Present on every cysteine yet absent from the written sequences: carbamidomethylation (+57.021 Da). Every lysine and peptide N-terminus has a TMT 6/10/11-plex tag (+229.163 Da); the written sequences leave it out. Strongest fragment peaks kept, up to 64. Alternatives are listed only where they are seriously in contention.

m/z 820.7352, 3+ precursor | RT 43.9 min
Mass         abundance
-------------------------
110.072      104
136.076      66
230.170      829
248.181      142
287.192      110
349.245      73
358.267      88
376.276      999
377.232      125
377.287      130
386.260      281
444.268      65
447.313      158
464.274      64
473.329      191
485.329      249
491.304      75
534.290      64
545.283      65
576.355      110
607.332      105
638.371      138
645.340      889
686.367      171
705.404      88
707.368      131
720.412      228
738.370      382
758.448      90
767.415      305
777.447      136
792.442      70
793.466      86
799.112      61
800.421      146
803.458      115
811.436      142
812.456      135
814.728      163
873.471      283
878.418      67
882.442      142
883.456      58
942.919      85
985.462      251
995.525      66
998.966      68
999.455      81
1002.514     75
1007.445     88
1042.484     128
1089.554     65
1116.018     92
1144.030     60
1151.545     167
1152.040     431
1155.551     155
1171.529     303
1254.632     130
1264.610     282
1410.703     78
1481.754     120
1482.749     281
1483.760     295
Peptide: no reliable match
Observed mass: 2459.184 Da

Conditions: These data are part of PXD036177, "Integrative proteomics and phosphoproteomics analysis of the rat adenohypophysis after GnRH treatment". Sample source (organism): Rattus norvegicus. Sample conditions: material: adenohypophysis; multiplexed conditions: negative control and GnRH (gonadorelin) treated. Protease for the digest: trypsin. MS instrument: Q Exactive HF | fragmentation: HCD.